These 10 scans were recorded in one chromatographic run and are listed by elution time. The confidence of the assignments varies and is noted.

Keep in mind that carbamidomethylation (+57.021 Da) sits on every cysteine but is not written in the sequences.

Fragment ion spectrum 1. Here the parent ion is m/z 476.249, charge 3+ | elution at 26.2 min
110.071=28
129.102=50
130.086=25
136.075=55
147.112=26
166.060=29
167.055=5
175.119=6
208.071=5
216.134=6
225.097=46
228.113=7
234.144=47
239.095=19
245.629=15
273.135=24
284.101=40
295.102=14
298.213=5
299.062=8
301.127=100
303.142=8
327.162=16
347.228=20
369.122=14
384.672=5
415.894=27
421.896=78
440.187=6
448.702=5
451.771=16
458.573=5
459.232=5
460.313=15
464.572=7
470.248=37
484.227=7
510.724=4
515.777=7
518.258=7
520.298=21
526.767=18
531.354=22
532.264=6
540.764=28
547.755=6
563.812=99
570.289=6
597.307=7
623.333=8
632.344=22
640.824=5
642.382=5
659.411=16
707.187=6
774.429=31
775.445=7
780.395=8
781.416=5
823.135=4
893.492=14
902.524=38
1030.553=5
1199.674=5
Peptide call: YHSHKDQALLSK (0.99)
Theoretical neutral mass: 1425.7365 Da
Explained intensity: 74%
Taxon: Homo sapiens
Explained peaks:
147.11,y1
234.14,y2
347.23,y3
460.31,y4
531.35,y5
659.41,y6
774.43,y7
902.52,y8
451.77,y8++
520.30,y9++
563.81,y10++
632.34,y11++
421.90,y11+++
301.13,b2
327.16,b5++
384.67,b6++
448.70,b7++
484.23,b8++
540.76,b9++
597.31,b10++
640.82,b11++
129.10,y1-H2O
130.09,y1-NH3
216.13,y2-H2O
642.38,y6-NH3
623.33,y11-H2O++
440.19,b7-NH3++
273.14,a2
470.25,precursor-H2O+++
225.10,HS internal
298.21,ALL internal
110.07,imm(H)
136.08,imm(Y)

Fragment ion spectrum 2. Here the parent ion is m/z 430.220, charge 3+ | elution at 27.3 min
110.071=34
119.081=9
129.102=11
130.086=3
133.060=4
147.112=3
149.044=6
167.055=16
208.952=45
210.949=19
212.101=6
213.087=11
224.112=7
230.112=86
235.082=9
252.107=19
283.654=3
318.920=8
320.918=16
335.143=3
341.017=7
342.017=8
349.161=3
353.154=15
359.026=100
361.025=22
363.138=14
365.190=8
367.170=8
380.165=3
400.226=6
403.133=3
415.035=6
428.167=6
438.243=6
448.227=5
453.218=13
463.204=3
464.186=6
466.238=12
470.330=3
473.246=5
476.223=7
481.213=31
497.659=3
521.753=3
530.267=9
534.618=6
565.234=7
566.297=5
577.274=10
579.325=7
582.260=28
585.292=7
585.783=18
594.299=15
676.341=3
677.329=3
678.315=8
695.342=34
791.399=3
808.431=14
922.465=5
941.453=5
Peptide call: TQNHILTNHPN (0.90)
Theoretical neutral mass: 1287.6320 Da
Explained intensity: 55%
Taxon: Homo sapiens
Explained peaks:
133.06,y1
367.17,y3
582.26,y5
695.34,y6
473.25,y8++
230.11,b2
481.21,b4
594.30,b5
808.43,b7
922.47,b8
530.27,b9++
349.16,y3-H2O
565.23,y5-NH3
677.33,y6-H2O
678.32,y6-NH3
585.29,y10-H2O++
585.78,y10-NH3++
212.10,b2-H2O
213.09,b2-NH3
463.20,b4-H2O
464.19,b4-NH3
577.27,b5-NH3
791.40,b7-NH3
521.75,b9-NH3++
453.22,a4
566.30,a5
224.11,NH-CO internal
252.11,NH internal
335.14,TNH-H2O internal
353.15,TNH internal
365.19,NHI internal
380.17,QNH internal
466.24,LTNH internal
110.07,imm(H)

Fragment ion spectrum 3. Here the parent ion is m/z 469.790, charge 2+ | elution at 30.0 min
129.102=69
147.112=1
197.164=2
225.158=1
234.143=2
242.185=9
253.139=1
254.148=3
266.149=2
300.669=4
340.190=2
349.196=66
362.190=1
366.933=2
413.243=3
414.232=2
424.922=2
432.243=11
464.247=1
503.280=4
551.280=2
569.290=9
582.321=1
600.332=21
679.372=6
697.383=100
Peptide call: IKPPAPTSK (0.90)
Theoretical neutral mass: 937.5597 Da
Explained intensity: 94%
Taxon: Homo sapiens
Explained peaks:
147.11,y1
234.14,y2
432.24,y4
503.28,y5
600.33,y6
300.67,y6++
697.38,y7
349.20,y7++
413.24,y8++
242.19,b2
129.10,y1-H2O
414.23,y4-H2O
582.32,y6-H2O
679.37,y7-H2O
340.19,y7-H2O++
225.16,b2-NH3
266.15,PPA internal
464.25,PPAPT internal
551.28,PPAPTS internal

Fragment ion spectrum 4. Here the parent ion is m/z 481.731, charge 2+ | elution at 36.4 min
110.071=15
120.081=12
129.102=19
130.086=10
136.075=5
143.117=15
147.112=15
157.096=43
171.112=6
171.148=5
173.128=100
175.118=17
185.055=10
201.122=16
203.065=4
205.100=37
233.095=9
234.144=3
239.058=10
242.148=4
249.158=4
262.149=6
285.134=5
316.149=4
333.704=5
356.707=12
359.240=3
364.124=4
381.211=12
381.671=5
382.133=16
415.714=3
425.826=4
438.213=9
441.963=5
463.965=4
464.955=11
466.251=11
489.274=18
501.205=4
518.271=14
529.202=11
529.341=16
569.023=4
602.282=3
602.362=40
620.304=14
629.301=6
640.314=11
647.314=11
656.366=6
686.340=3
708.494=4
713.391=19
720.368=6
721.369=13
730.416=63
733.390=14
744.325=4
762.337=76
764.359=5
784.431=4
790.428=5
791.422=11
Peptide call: SLDEHFSK (0.99)
Theoretical neutral mass: 961.4505 Da
Explained intensity: 42%
Taxon: Homo sapiens
Explained peaks:
147.11,y1
234.14,y2
381.21,y3
518.27,y4
647.31,y5
762.34,y6
381.67,y6++
438.21,y7++
201.12,b2
316.15,b3
129.10,y1-H2O
130.09,y1-NH3
629.30,y5-H2O
744.33,y6-H2O
173.13,a2
364.12,DEH-H2O internal
382.13,DEH internal
501.21,EHFS internal
529.20,DEHF internal
110.07,imm(H)
120.08,imm(F)

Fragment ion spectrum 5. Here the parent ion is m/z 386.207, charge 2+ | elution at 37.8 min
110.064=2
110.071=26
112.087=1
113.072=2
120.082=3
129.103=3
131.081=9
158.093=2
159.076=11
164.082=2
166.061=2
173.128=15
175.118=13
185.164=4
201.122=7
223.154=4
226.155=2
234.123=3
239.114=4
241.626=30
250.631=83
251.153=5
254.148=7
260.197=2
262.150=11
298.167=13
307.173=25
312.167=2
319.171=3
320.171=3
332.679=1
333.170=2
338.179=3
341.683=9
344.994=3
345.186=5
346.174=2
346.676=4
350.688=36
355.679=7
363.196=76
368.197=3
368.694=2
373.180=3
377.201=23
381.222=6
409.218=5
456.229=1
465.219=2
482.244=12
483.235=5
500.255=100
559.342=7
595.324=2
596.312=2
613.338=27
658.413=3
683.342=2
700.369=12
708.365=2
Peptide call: ASLHTSR (0.99)
Theoretical neutral mass: 770.4035 Da
Explained intensity: 88%
Taxon: Homo sapiens
Explained peaks:
175.12,y1
262.15,y2
363.20,y3
500.26,y4
250.63,y4++
613.34,y5
307.17,y5++
700.37,y6
350.69,y6++
159.08,b2
409.22,b4
158.09,y1-NH3
345.19,y3-H2O
346.17,y3-NH3
482.24,y4-H2O
241.63,y4-H2O++
595.32,y5-H2O
596.31,y5-NH3
298.17,y5-H2O++
683.34,y6-NH3
341.68,y6-H2O++
254.15,b3-H2O
131.08,a2
381.22,a4
377.20,precursor-H2O++
173.13,SL-CO internal
201.12,SL internal
239.11,HT internal
320.17,SLH-H2O internal
338.18,SLH internal
110.07,imm(H)
112.09,imm(R-NH3)

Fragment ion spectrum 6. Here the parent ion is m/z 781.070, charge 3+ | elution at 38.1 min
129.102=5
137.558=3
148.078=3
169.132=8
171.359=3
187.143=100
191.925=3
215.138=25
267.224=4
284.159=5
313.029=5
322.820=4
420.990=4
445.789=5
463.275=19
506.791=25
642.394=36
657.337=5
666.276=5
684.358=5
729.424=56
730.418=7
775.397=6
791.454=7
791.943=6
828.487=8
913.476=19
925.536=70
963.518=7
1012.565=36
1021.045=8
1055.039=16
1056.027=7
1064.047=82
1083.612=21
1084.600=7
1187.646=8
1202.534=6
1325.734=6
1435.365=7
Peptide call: TLSDVEDQKELASPVSPELRQ (0.60)
Explained peaks:
913.48,y16++
1064.05,y19++
215.14,b2
1055.04,y19-H2O++
284.16,b3-H2O
187.14,a2
775.40,precursor-NH3+++

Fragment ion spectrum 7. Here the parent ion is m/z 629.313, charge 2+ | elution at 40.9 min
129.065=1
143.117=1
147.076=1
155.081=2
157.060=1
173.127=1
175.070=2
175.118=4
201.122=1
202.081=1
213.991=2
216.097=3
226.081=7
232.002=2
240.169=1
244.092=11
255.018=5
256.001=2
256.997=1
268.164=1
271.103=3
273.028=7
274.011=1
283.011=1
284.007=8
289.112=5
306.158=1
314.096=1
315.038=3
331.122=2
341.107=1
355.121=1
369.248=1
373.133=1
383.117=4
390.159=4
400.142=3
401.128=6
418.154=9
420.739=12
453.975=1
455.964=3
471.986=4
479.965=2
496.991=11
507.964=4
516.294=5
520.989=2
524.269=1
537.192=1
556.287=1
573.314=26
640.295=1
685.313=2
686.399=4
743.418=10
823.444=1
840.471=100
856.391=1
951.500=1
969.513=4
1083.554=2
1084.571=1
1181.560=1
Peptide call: SSNEPGIGPLMR (0.99)
Theoretical neutral mass: 1256.6183 Da
Explained intensity: 74%
Taxon: Homo sapiens
Explained peaks:
175.12,y1
306.16,y2
516.29,y4
573.31,y5
686.40,y6
743.42,y7
840.47,y8
420.74,y8++
969.51,y9
1083.55,y10
175.07,b2
289.11,b3
418.15,b4
685.31,b7
556.29,y5-NH3
823.44,y8-NH3
951.50,y9-H2O
157.06,b2-H2O
271.10,b3-H2O
400.14,b4-H2O
401.13,b4-NH3
147.08,a2
390.16,a4
155.08,PG internal
202.08,SN internal
216.10,NE-CO internal
226.08,NE-H2O internal
244.09,NE internal
268.16,PGI internal
331.12,SNE internal

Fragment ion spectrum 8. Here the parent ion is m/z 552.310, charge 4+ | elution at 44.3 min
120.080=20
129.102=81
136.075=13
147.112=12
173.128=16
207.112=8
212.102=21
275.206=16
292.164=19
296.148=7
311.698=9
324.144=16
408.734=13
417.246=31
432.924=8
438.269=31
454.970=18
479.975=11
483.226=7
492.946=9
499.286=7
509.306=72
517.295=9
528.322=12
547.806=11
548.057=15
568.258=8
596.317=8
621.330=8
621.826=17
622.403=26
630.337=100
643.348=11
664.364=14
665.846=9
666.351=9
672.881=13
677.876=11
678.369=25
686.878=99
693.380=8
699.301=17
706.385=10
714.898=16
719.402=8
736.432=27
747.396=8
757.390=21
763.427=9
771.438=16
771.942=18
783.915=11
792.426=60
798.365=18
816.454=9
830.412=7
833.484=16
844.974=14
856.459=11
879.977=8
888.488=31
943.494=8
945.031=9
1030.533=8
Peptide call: KTSLSFLNRPDLPNLAYKK with an M+1 precursor (0.90)
Theoretical neutral mass: 2204.2317 Da
Explained intensity: 75%
Taxon: Homo sapiens
Explained peaks:
147.11,y1
275.21,y2
438.27,y3
509.31,y4
311.70,y5++
736.43,y6
833.48,y7
417.25,y7++
714.90,y12++
771.44,y13++
844.97,y14++
888.49,y15++
945.03,y16++
517.30,b5
664.36,b6
630.34,b11++
686.88,b12++
792.43,b14++
129.10,y1-H2O
719.40,y6-NH3
816.45,y7-NH3
408.73,y7-NH3++
706.39,y12-NH3++
879.98,y15-NH3++
499.29,b5-H2O
621.33,b11-H2O++
621.83,b11-NH3++
677.88,b12-H2O++
678.37,b12-NH3++
783.92,b14-NH3++
547.81,precursor-NH3++++
212.10,PN internal
292.16,YK internal
483.23,NRPD internal
120.08,imm(F)
136.08,imm(Y)
548.06,precursor-NH3++++ M+1
771.94,y13++ M+1

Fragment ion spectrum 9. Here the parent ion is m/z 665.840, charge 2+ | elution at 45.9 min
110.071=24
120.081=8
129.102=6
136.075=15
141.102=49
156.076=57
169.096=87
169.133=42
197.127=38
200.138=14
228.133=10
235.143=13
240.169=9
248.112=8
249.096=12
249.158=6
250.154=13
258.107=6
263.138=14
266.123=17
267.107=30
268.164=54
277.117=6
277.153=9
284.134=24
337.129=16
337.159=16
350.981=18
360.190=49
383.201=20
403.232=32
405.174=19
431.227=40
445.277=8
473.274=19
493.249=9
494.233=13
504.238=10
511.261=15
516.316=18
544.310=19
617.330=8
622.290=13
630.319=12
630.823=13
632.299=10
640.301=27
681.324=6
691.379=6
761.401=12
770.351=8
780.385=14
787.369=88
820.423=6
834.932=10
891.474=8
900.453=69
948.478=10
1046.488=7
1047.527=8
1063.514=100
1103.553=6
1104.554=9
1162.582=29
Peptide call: APVYLFEQVQH (0.99)
Theoretical neutral mass: 1329.6717 Da
Explained intensity: 86%
Taxon: Homo sapiens
Explained peaks:
156.08,y1
284.13,y2
383.20,y3
511.26,y4
640.30,y5
787.37,y6
900.45,y7
1063.51,y8
1162.58,y9
630.32,y10++
169.10,b2
268.16,b3
431.23,b4
544.31,b5
691.38,b6
820.42,b7
948.48,b8
266.12,y2-H2O
267.11,y2-NH3
493.25,y4-H2O
494.23,y4-NH3
622.29,y5-H2O
1046.49,y8-NH3
250.15,b3-H2O
141.10,a2
240.17,a3
403.23,a4
516.32,a5
169.13,PV-CO internal
197.13,PV internal
200.14,QV-CO internal
228.13,QV internal
235.14,VY-CO internal
249.16,YL-CO internal
258.11,EQ internal
263.14,VY internal
277.12,FE internal
277.15,YL internal
360.19,PVY internal
405.17,FEQ internal
473.27,PVYL internal
110.07,imm(H)
120.08,imm(F)
136.08,imm(Y)
630.82,y10++ M+1

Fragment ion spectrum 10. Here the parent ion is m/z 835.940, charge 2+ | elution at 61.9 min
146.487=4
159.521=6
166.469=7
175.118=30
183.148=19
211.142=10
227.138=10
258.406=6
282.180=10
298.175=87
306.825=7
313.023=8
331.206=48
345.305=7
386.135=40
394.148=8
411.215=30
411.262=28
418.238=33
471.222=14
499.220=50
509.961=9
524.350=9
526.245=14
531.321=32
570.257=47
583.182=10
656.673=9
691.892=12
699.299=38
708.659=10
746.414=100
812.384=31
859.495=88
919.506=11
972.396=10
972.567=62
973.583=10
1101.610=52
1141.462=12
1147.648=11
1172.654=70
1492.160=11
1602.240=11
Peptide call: [Acetyl]-MDPIAELLSQLSGVR (0.99)
Theoretical neutral mass: 1669.8709 Da
Explained intensity: 70%
Taxon: Homo sapiens
Explained peaks:
175.12,y1
331.21,y3
418.24,y4
531.32,y5
746.41,y7
859.50,y8
972.57,y9
1101.61,y10
1172.65,y11
691.89,y13++
386.14,b3
499.22,b4
570.26,b5
699.30,b6
812.38,b7
471.22,a4
183.15,PI-CO internal
211.14,PI internal
282.18,PIA internal

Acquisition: Sampled organism(s): Homo sapiens. The fragments were produced by HCD.